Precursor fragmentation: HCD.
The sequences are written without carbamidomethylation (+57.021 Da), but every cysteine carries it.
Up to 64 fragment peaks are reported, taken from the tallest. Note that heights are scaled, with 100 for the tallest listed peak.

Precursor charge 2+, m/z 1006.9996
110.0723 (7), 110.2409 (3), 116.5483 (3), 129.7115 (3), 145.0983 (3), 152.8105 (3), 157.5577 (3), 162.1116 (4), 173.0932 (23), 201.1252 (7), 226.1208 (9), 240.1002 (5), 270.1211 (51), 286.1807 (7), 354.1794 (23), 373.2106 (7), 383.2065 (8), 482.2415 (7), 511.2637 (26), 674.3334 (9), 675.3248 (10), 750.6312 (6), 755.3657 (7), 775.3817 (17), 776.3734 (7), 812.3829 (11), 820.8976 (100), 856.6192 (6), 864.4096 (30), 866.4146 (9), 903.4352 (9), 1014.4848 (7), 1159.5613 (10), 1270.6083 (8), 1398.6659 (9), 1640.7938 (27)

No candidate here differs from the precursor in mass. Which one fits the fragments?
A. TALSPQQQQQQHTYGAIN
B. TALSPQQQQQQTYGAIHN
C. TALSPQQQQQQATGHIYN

The peptide is TALSPQQQQQQTYGAIHN (B).

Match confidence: 99%
Assigned peaks: 270.1211 = y2 +HN, 383.2065 = y3 +I, 511.2637 = y5 +GA, 674.3334 = y6 +Y, 775.3817 = y7 +T, 903.4352 = y8 +Q, 1159.5613 = y10 +QQ, 1640.7938 = y14, 820.8976 = y14^2, 864.4096 = y15^2 +S, 173.0932 = b2 +TA, 286.1807 = b3 +L, 373.2106 = b4 +S, 1014.4848 = y9-NH3, 1270.6083 = y11-NH3, 1398.6659 = y12-NH3, 812.3829 = y14-NH3^2, 145.0983 = a2, 201.1252 = int(LS), 226.1208 = int(PQ), 354.1794 = int(PQQ), 482.2415 = int(PQQQ), 110.0723 = Imm-H